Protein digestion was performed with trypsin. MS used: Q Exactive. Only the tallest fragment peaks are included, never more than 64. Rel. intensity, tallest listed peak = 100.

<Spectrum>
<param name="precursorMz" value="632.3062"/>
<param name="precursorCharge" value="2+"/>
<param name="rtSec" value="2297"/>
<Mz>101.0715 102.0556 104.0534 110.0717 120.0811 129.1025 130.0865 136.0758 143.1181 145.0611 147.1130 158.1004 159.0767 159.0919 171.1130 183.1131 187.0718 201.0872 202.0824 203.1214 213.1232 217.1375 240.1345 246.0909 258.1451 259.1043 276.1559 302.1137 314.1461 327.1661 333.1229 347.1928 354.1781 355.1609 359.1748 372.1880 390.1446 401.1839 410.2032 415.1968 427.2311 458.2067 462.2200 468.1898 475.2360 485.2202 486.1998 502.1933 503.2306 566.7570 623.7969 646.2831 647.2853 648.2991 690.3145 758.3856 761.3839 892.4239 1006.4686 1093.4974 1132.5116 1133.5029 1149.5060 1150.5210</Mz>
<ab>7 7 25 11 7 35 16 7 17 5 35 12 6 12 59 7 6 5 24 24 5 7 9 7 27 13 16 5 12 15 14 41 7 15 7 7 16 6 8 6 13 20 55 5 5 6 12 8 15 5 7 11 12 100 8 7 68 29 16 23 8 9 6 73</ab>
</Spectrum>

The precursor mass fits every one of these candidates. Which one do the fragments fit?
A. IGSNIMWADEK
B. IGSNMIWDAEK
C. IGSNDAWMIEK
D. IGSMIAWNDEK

Option B, IGSNMIWDAEK. Per candidate, the matched b and y ions number 11 for A, 14 for B, 9 for C and 7 for D.

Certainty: almost certain
Peak annotations: y1+ 147.11, y2+ 276.16, y3+ 347.19, y4+ 462.22, y5+ 648.30, y6+ 761.38, y7+ 892.42, y8+ 1006.47, y9+ 1093.50, y10+ 1150.52, b2+ 171.11, b3+ 258.15, b4+ 372.19, b5+ 503.23, y1-H2O+ 129.10, y1-NH3+ 130.09, y10-H2O+ 1132.51, y10-NH3+ 1133.50, y10-H2O++ 566.76, b3-H2O+ 240.13, b4-H2O+ 354.18, b4-NH3+ 355.16, b5-H2O+ 485.22, b5-NH3+ 486.20, a2+ 143.12, a5+ 475.24, p-NH3++ 623.80, int(GS) 145.06, int(DA-CO) 159.08, int(DA) 187.07, int(AE) 201.09, int(SN) 202.08, int(NM) 246.09, int(GSN) 259.10, int(WD) 302.11, int(SNM) 333.12, int(NMI) 359.17, int(GSNM) 390.14, int(IWD) 415.20, int(WDAE) 502.19, immonium E 102.06, immonium M 104.05, immonium W 159.09